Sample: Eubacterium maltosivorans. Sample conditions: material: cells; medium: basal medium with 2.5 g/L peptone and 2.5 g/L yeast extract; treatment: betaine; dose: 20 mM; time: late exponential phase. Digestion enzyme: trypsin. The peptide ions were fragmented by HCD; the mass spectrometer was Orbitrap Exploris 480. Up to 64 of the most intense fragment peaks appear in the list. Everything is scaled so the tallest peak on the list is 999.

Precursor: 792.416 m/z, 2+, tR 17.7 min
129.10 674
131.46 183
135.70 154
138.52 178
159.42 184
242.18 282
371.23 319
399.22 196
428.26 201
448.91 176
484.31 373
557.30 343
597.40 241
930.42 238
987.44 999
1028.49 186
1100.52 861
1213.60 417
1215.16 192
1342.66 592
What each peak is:
* 242.18 = b2
* 371.23 = b3
* 428.26 = y4
* 484.31 = b4
* 557.30 = y5
* 597.40 = b5
* 930.42 = y8
* 987.44 = y9
* 1100.52 = y10
* 1213.60 = y11
* 1342.66 = y12
Proposed peptide: LKEILGEEDEPVGR 0.99
Calculated monoisotopic mass: 1582.8203 Da
Intensity explained: 70%
Backbone bonds with an ion: 7 of 13
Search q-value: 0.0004
Protein match: YicC family protein (CPZ25_006725, A0A4P9C8D9)
Position in protein: 233-246
Taxon: Eubacterium maltosivorans
Measured neutral mass: 1582.817 Da
Stretches of unproven order: L1-K2, E7-D9, P11-R14